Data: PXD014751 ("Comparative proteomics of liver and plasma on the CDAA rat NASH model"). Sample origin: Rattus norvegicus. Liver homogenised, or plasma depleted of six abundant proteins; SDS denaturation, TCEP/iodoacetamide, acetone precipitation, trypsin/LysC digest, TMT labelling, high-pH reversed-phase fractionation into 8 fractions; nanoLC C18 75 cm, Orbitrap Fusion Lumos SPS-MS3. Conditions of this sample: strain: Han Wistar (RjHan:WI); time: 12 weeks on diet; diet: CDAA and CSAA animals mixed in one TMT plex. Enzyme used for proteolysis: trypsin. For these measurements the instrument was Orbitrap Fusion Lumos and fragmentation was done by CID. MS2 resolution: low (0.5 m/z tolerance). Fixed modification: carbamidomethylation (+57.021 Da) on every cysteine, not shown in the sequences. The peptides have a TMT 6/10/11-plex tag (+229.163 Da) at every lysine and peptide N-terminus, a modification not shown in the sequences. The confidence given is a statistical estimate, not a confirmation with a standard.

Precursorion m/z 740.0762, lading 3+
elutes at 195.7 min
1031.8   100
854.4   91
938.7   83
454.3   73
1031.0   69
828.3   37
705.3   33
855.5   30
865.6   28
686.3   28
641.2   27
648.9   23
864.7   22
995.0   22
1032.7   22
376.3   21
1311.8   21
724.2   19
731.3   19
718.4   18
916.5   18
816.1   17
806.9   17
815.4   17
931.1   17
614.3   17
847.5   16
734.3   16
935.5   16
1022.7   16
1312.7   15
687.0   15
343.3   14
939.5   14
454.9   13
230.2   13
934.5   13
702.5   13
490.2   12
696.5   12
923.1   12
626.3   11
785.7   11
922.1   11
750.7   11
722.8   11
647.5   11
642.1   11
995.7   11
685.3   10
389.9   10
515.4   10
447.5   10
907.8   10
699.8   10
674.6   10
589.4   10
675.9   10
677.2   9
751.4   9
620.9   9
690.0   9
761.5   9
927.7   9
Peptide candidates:
  IFVEESVYDEFVRK, 0.99
Error: -0.9 ppm; Protein: Aldehyde dehydrogenase 1A1 (Aldh1a1, P51647); Stretches of unproven order: V7-Y8, E10-R13
Peaks accounted for: 938.7 (y13++), 454.3 (y5++), 686.3 (y9++), 376.3 (y1), 1311.8 (b9), 718.4 (b4), 916.5 (b6-H2O), 815.4 (y11++), 847.5 (b5), 734.3 (precursor-H2O+++), 1022.7 (y6), 1312.7 (b9 isotope), 343.3 (b1), 934.5 (b6), 490.2 (b2), 626.3 (y13+++), 922.1 (b13++), 647.5 (b9-H2O++), 515.4 (y2-NH3), 589.4 (b3), 761.5 (y4-NH3)